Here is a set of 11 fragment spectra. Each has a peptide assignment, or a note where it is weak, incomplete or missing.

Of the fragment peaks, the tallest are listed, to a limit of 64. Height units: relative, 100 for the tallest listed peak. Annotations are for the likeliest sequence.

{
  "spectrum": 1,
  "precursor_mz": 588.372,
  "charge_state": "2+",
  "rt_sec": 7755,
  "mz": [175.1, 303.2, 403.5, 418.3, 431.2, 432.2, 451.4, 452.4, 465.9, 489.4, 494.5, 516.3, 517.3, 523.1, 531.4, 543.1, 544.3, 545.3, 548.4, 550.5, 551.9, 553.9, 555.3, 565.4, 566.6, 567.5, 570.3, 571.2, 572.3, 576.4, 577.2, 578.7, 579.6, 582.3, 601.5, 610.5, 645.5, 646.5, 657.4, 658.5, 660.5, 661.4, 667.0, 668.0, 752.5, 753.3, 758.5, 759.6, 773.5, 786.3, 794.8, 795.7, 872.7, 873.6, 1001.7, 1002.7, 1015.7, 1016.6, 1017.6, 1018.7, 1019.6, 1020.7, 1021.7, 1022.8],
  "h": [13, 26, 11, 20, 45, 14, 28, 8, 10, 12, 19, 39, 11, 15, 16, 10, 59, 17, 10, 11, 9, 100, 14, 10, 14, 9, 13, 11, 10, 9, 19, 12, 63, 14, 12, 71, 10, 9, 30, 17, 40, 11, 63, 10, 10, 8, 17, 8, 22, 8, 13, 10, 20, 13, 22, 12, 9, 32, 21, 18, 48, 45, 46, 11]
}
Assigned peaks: y1 +R 175.1; y4 +IVE 516.3; y6 +LE 758.5; b1 +(tmtpro)-L 418.3; b2 +L 531.4; b3 +E 660.5; b4 +I 773.5; b5 +V 872.7; b6 +E 1001.7; prec-H2O++ 579.6; y4 M+1 517.3; b3 M+1 661.4; y6 M+1 759.6; b5 M+1 873.6; b6 M+1 1002.7
Call: (tmtpro)-LLEIVER - strong
PTMs: a TMTpro tag on the N-terminus | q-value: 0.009

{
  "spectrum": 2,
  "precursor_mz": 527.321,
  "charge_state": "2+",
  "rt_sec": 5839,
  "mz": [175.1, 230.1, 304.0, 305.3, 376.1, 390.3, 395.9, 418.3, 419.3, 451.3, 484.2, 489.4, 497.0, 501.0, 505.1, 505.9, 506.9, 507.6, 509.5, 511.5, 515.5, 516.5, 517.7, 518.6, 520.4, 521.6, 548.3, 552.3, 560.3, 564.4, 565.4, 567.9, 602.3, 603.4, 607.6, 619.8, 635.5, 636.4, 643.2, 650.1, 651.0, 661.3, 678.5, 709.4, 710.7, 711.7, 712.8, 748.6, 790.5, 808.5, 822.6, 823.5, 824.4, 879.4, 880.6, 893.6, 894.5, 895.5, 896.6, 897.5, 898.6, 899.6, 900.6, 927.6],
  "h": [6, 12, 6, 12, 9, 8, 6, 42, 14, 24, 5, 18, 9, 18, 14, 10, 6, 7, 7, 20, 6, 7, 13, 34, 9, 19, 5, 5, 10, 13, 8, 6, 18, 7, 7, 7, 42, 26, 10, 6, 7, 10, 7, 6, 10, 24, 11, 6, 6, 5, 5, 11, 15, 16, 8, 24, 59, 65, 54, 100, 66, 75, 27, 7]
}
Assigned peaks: y1 +R 175.1; y6 678.5; b3 +(tmtpro)-AAL 560.3; b4 +T 661.3; b5 +F 808.5; b6 +A 879.4; b5-H2O 790.5; b1 or y3-NH3 376.1; prec-H2O++ 518.6; b6 M+1 880.6
Call: (tmtpro)-AALTFAR - moderate

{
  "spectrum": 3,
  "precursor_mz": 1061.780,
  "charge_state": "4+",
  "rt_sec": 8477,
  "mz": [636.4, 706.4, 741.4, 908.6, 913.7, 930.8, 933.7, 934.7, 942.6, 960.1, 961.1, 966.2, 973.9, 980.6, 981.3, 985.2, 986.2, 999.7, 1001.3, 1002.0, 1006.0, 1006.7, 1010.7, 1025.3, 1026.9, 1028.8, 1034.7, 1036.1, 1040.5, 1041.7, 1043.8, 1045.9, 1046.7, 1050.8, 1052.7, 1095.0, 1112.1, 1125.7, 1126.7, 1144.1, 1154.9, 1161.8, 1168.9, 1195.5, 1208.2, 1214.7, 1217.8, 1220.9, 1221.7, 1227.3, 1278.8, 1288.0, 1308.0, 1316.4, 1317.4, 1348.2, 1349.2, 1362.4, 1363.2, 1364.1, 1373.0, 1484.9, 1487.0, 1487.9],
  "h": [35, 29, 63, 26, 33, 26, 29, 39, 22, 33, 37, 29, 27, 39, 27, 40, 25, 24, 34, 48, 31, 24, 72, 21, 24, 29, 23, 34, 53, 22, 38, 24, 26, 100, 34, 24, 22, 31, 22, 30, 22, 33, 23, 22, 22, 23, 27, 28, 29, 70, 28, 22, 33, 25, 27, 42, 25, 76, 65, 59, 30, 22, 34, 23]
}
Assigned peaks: nothing assigned
Call: not identified

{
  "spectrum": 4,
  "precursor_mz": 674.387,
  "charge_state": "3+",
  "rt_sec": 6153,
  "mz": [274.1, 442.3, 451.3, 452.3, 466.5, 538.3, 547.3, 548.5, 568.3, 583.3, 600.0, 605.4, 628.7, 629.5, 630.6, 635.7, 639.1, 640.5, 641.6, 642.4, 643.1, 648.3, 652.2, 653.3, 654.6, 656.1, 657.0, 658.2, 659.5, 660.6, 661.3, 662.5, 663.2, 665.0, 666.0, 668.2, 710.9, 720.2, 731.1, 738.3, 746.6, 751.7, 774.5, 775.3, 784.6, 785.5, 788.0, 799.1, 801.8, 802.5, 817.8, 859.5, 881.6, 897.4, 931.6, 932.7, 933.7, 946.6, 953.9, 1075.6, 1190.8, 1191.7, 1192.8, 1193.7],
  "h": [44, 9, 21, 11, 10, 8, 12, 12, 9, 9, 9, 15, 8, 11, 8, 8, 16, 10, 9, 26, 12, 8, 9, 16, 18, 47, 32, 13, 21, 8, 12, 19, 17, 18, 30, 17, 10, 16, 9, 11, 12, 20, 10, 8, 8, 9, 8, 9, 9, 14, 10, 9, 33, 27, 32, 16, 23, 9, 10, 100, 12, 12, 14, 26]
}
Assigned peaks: nothing assigned
Call: no reliable match

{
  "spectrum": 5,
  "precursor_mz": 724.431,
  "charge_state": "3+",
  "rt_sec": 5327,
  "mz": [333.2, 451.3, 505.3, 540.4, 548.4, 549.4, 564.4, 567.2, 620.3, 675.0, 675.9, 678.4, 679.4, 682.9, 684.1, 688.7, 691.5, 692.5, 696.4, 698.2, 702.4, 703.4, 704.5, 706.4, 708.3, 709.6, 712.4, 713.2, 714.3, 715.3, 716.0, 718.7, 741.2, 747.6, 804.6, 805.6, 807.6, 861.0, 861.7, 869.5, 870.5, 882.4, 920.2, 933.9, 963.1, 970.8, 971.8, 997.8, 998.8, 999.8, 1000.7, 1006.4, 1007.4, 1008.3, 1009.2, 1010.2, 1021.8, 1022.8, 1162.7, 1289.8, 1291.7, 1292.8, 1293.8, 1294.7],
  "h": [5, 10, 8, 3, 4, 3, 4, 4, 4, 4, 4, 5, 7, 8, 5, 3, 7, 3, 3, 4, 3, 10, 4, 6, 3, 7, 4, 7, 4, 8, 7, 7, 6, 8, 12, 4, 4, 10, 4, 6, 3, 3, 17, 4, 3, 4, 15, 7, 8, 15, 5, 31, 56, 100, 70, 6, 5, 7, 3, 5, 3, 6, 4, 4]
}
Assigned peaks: y1 +K(tmtpro) 451.3; y2 +L 564.4; y3 +N 678.4; y4 +E 807.6; y7++ +LQK(tmtpro) 741.2; b3 +(tmtpro)-EQE 691.5; b6++ +LQK(tmtpro) 682.9; b7++ +E 747.6; b4 or b8++ 804.6; b3 M+1 692.5
Call: (tmtpro)-EQELQK(tmtpro)ENLK(tmtpro) - strong
PTMs: a TMTpro tag on the N-terminus, a TMTpro tag on K6 and a TMTpro tag on K10 | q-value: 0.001

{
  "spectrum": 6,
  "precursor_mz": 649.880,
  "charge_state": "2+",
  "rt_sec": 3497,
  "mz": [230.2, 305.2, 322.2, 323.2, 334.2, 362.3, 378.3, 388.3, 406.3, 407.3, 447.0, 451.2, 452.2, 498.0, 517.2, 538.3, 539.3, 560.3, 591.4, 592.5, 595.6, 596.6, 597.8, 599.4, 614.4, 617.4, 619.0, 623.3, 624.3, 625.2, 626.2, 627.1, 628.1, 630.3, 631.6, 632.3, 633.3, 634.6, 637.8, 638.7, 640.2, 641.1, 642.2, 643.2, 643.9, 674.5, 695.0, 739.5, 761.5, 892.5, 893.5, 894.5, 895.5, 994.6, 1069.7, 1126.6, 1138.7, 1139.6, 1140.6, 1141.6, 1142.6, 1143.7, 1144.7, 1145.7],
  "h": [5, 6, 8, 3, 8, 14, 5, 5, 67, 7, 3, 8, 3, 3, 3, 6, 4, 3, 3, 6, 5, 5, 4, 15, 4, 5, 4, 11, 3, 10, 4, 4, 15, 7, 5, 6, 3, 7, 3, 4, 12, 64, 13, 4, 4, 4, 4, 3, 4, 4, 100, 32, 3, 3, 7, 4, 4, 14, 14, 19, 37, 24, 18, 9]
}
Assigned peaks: y1 +K(tmtpro) 451.2; y2 +S 538.3; y3 +S 625.2; y4 +N 739.5; y6 +PG 893.5; b1 +(tmtpro)-T 406.3; b3 +PG 560.3; b4 +N 674.5; b5 +S 761.5; a1 378.3; prec-H2O++ 641.1; b1 M+1 407.3; y1 M+1 452.2; y3 M+1 626.2; y6 M+1 894.5
Call: (tmtpro)-TPGNSSK(tmtpro) - weak

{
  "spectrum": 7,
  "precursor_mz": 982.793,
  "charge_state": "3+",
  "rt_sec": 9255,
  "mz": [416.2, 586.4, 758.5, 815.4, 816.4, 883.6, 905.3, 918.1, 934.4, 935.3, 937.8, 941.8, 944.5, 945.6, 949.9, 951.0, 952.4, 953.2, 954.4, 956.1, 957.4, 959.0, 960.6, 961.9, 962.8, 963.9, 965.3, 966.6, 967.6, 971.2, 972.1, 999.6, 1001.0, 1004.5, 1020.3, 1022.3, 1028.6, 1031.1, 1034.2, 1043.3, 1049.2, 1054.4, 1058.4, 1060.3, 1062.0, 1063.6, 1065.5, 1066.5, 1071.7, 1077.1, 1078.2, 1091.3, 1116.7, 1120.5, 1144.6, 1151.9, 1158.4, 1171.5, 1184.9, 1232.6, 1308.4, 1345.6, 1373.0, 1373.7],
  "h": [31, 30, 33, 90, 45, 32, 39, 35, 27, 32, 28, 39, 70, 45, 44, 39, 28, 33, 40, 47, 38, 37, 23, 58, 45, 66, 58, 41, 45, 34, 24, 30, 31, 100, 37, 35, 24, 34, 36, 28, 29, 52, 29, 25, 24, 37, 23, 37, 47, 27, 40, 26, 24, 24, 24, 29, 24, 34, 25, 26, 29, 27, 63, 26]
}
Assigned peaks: y3 +QLR 416.2; y5 +GL 586.4; y7 +GD 758.5; y8 +G 815.4; y9 +E 944.5; y10 +V 1043.3; y11 +D 1158.4; y20++ 1078.2; y22++ +AD 1171.5; y24++ +NC(cam) 1308.4; y25++ +E 1373.0; b7 905.3; b8 +V 1004.5; b10 +EV 1232.6; b11 +L 1345.6; b16++ 952.4; b18++ +VE 1066.5; y8 M+1 816.4; y9 M+1 945.6
Call: (ac)-C(cam)ENC(cam)ADLVEVLNEISDVEGGDGLQLR - very strong
PTMs: acetylation on the N-terminus, carbamidomethylation on C1 and carbamidomethylation on C4 | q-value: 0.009

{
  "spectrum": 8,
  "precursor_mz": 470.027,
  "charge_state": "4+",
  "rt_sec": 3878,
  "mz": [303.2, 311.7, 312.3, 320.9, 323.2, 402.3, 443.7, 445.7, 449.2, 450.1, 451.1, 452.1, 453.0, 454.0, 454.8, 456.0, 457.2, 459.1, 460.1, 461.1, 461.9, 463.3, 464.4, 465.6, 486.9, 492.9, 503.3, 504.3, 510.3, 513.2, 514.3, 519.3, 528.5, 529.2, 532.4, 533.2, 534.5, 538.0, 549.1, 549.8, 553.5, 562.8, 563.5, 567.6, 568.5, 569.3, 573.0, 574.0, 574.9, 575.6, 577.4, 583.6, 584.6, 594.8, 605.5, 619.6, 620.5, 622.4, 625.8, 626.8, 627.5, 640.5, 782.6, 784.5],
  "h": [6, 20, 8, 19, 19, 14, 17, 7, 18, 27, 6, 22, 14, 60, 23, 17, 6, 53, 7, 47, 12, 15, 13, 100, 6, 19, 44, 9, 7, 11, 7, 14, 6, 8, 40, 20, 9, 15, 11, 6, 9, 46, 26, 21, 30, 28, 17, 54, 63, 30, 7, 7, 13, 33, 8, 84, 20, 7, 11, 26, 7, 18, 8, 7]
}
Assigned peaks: nothing assigned
Call: unknown

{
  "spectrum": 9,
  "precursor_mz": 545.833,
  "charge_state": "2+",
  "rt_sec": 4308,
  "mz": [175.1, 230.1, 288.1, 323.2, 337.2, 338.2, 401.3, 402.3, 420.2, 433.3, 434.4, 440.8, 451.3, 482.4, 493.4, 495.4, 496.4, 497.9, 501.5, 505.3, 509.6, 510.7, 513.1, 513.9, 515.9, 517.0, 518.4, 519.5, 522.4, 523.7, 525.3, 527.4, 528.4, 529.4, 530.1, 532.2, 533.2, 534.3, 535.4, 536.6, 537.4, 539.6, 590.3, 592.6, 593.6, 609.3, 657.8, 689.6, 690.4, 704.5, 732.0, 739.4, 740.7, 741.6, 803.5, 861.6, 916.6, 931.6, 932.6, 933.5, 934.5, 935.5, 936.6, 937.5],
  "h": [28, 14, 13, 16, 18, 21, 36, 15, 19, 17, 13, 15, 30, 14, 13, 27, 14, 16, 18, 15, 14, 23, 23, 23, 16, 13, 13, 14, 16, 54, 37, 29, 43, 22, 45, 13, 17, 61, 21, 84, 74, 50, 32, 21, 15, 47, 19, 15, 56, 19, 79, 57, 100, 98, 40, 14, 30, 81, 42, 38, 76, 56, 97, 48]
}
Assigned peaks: nothing assigned
Call: unassigned

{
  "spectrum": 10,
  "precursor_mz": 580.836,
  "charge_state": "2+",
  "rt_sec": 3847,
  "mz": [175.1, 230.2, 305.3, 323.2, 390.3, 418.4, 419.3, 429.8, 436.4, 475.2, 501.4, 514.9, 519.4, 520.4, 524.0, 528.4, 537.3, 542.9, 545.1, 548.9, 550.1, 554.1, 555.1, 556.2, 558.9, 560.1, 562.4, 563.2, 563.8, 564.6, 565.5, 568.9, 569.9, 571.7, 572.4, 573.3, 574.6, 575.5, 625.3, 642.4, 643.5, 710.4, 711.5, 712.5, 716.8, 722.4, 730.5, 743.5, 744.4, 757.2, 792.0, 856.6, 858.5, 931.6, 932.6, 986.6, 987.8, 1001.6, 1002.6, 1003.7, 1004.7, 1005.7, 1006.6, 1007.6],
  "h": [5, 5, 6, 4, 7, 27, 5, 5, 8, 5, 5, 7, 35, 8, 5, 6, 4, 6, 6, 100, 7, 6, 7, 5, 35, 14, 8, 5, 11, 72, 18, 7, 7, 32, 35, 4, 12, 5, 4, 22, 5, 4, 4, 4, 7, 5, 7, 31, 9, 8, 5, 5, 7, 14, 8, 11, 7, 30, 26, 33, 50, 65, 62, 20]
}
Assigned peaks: y1 +R 175.1; y5 642.4; y6 +T 743.5; b1 +(tmtpro)-L 418.4; b2 +T 519.4; b4 +PN 730.5; b5 +Q 858.5; b6 +Q 986.6; y4-NH3 528.4; y5-NH3 625.3; b2-H2O 501.4; a1 390.3; prec-H2O++ 571.7; b1 M+1 419.3; b2 M+1 520.4; y5 M+1 643.5; y6 M+1 744.4; b6 M+1 987.8
Call: (tmtpro)-LTPNQQR - strong
PTMs: a TMTpro tag on the N-terminus | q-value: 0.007

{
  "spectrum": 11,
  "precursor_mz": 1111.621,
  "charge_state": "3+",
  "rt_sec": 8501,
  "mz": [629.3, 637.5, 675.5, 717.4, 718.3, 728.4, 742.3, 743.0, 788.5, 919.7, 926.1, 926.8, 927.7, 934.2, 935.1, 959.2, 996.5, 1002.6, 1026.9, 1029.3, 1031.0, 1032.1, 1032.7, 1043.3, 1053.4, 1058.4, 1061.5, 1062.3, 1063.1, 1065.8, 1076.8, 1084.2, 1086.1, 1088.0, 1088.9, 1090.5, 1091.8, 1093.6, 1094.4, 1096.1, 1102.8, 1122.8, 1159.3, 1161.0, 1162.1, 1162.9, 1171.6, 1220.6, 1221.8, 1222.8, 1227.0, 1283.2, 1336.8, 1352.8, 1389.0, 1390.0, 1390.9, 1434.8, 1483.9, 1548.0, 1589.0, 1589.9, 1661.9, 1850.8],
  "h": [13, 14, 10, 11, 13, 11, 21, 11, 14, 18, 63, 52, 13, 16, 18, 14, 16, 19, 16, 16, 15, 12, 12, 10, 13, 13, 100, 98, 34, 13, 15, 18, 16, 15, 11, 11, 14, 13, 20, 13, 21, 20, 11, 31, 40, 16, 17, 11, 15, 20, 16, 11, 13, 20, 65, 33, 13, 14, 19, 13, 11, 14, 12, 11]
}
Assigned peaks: nothing assigned
Call: unidentified

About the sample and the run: Taxonomy: Homo sapiens. Sample conditions: strain: HEK293A; material: cells; extract: streptavidin pulldown of biotinylated proteins; multiplexed conditions: Galphaq(Q209L)-TurboID, Galphaq(wild type)-TurboID, TurboID-CaaX control. The protein sample was treated with trypsin for digestion. Note that the data were acquired on Orbitrap Fusion with CID fragmentation. Low-resolution MS/MS; allow 0.5 m/z on fragment masses.